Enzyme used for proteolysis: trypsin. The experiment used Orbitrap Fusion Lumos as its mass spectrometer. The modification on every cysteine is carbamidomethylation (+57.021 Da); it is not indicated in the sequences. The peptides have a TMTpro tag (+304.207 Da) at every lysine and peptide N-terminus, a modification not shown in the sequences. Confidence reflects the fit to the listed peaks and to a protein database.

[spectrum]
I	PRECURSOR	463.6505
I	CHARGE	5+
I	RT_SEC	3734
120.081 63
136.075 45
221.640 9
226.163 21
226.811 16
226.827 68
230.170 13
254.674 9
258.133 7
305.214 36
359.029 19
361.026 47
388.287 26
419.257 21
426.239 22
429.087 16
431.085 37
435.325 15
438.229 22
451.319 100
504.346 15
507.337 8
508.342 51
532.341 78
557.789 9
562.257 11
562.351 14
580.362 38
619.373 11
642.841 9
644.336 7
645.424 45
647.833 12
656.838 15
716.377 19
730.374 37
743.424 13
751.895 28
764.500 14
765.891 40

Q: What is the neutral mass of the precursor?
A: 2313.216 Da, obtained as 5 × (m/z − 1.00728).

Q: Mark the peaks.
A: 120.081 is imm. F, 221.640 is b1++, 226.163 is y1++, 254.674 is y2++, 305.214 is tag ion, 438.229 is b8+++, 451.319 is y1, 508.342 is y2, 557.789 is b6++, 619.373 is y3-H2O, 644.336 is b3, 647.833 is b8-H2O++, 656.838 is b8++, 730.374 is b9++, 765.891 is b10++

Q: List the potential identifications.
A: HSDWQRPTFAFEGK (confidence 0.99)

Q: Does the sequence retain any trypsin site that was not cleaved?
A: Missed cleavages: none.

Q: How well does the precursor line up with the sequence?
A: The calculated m/z equals 463.6503; accordingly, the error equals +0.4 ppm.

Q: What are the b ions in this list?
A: b1, b3, b6, b8, b9 and b10.

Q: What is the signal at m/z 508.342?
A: The peak at m/z 508.342 comes from y2, that is, the last 2 residues (GK), charge 1+.